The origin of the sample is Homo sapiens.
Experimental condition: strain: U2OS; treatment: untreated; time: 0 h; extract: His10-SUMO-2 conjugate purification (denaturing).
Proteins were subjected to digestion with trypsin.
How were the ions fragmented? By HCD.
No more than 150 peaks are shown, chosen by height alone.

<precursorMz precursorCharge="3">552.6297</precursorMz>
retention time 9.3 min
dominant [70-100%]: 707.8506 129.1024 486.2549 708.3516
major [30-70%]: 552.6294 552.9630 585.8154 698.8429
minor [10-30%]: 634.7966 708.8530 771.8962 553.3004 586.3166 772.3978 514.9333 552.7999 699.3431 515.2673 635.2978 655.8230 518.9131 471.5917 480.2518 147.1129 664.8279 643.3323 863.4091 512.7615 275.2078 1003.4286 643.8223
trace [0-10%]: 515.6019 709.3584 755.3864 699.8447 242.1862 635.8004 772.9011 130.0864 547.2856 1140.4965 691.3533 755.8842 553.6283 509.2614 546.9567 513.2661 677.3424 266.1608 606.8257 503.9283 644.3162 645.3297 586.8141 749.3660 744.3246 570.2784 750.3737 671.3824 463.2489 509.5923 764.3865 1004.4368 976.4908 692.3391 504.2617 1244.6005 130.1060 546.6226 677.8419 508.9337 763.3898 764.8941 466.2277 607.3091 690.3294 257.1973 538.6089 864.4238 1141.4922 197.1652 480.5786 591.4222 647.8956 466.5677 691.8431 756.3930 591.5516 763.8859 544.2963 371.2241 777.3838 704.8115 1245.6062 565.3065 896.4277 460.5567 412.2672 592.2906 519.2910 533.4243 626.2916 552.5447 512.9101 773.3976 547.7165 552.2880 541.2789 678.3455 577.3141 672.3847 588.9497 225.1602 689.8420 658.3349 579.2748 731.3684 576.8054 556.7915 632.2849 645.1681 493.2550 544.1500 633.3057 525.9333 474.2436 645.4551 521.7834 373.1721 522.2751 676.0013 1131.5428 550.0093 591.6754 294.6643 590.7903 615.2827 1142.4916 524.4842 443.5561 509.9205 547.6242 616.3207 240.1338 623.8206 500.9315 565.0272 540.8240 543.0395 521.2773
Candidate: LKEDERVDSTAHKK
Confidence in the match: 99%
Other possibilities: none close
Modifications: none; Precursor mass error: +2.1 ppm; Bonds covered: 8 of 13; Protein: Protein TASOR 2 (TASOR2, Q5VWN6); Position in protein: 2326-2339; Taxon: Homo sapiens; Order not fixed by the main ion series: E5-D8, S9-A11
What each peak is: y1-H2O = 129.1024; y1-NH3 = 130.0864; y1-H2O isotope = 130.1060; y1 = 147.1129; b2-NH3 = 225.1602; b2 = 242.1862; y2-H2O = 257.1973; internal HK = 266.1608; y2 = 275.2078; internal KED = 373.1721; y3 = 412.2672; b4 = 486.2549; b8++ = 493.2550; y13+++ = 514.9333; y13+++ isotope = 515.2673; y13+++ 2nd isotope = 515.6019; precursor-H2O+++ = 546.6226; precursor-NH3+++ = 546.9567; precursor+++ = 552.6294; precursor+++ isotope = 552.9630; precursor+++ 2nd isotope = 553.3004; y10-H2O++ = 576.8054; y10++ = 585.8154; y10++ isotope = 586.3166; y10++ 2nd isotope = 586.8141; y11++ = 643.3323; y6 = 671.3824; y6 isotope = 672.3847; y12-H2O++ = 698.8429; y12-H2O++ isotope = 699.3431; y12-H2O++ 2nd isotope = 699.8447; y12++ = 707.8506; y12++ isotope = 708.3516; y12++ 2nd isotope = 708.8530; y12++ 3rd isotope = 709.3584; b13++ = 755.3864; b13++ isotope = 755.8842; y13-NH3++ = 763.3898; y13-NH3++ isotope = 763.8859; y13-NH3++ 2nd isotope = 764.3865; y13-NH3++ 3rd isotope = 764.8941; y13++ = 771.8962; y13++ isotope = 772.3978; y13++ 2nd isotope = 772.9011; y13++ 3rd isotope = 773.3976; b11 = 1244.6005; b11 isotope = 1245.6062